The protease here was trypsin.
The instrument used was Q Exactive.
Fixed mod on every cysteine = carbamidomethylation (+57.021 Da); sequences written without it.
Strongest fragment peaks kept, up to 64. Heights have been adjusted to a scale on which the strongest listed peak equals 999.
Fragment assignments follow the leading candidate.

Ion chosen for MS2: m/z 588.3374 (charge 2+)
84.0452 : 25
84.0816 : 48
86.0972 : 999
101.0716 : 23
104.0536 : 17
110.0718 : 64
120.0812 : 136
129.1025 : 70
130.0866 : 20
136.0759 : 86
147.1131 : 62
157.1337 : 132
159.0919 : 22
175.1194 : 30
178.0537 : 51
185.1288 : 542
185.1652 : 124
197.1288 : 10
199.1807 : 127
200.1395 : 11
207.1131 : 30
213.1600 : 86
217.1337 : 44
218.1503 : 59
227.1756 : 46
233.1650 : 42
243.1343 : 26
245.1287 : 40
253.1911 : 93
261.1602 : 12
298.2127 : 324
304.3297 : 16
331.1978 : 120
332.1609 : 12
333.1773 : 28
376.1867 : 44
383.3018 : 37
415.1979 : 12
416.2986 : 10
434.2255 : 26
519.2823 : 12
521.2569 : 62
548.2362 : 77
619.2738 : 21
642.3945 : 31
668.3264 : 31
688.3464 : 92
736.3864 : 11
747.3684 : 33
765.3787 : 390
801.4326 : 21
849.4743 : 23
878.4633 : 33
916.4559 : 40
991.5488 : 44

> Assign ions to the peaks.
  147.11 y1 +K
  218.15 y2 +A
  333.18 y3 +D
  434.23 y4 +T
  521.26 y5 +S
  668.33 y6 +F
  765.38 y7 +P
  878.46 y8 +I
  991.55 y9 +L
  185.13 b2 +IA
  298.21 b3 +L
  129.10 y1-H2O
  130.09 y1-NH3
  200.14 y2-H2O
  747.37 y7-H2O
  157.13 a2
  199.18 internal LI-CO
  217.13 internal PF-CO
  227.18 internal LI
  245.13 internal PF
  332.16 internal PFS
  548.24 internal PFSTD
  619.27 internal PFSTDA
  84.08 imm(K-NH3)
  86.10 imm(L/I)
  120.08 imm(F)

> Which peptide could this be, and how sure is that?
IALIPFSTDAK (99%)

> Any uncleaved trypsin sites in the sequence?
The peptide contains none.

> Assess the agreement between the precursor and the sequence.
The theoretical m/z is 588.3372, which gives an error of +0.4 ppm.

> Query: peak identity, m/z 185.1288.
The annotation at m/z 185.1288 is b2, which stands for the first 2 residues (IA), charge 1+.